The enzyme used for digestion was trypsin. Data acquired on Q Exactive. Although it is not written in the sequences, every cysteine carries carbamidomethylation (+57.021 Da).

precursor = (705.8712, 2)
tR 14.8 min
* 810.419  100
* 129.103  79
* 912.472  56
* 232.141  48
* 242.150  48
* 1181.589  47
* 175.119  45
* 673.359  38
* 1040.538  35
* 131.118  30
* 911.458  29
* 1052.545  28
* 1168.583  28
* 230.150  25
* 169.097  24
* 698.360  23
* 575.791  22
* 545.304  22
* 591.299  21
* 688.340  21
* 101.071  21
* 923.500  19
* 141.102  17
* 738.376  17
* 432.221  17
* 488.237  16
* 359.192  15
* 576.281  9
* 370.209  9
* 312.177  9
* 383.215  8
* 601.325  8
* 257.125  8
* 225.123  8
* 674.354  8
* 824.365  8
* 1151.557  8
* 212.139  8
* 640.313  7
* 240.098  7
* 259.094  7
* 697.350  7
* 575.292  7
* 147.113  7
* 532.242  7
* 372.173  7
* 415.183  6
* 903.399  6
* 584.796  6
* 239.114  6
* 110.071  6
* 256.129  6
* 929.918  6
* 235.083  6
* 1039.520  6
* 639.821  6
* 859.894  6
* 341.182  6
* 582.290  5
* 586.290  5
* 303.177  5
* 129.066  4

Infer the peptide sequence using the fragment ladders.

The precursor at m/z 705.8712, charge 2+, has a neutral mass of 1409.728 Da.

Reading from the C-terminal end, the y series starts at water plus a proton (19.018):
y1 175.119: +156.101 = R
y2 232.141: +57.022 = G
y4 432.221: +200.080 = maybe A + E; order not shown
y5 545.304: +113.083 = L/I
y6 673.359: +128.055 = Q
y7 810.419: +137.060 = H
y8 923.500: +113.081 = L/I
y9 1052.545: +129.045 = E
y10 1181.589: +129.044 = E
From the end of the y ladder to the whole peptide (MH+): 229.15 = maybe K + T; order not shown

Beginning at a proton (1.007), read the b ions from the N-terminus:
b2 230.150: +229.143 = maybe K + T; order not shown
b3 359.192: +129.042 = E
b4 488.237: +129.045 = E
b5 601.325: +113.088 = L/I
b6 738.376: +137.051 = H

Together the steps give [229.143 Da]EELHQL[200.080 Da]GR, with each open stretch written as its mass. Each L may be isoleucine.

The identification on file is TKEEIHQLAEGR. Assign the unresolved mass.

TK weighs 229.143, for the gap of 229.143.
AE weighs 200.080, for the gap of 200.080.
The whole peptide comes to 1409.726 Da, against 1409.728 measured.

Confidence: 99%
Peak annotations: 810.419 [y7+], 232.141 [y2+], 242.150 [internal QL], 1181.589 [y10+], 175.119 [y1+], 673.359 [y6+], 1052.545 [y9+], 230.150 [b2+], 545.304 [y5+], 591.299 [y10++], 101.071 [imm. Q], 923.500 [y8+], 738.376 [b6+], 432.221 [y4+], 488.237 [b4+], 359.192 [b3+], 601.325 [b5+], 212.139 [b2-H2O+], 259.094 [internal EE], 697.350 [prec-NH3++], 110.071 [imm. H], 341.182 [b3-H2O+], 582.290 [y10-H2O++]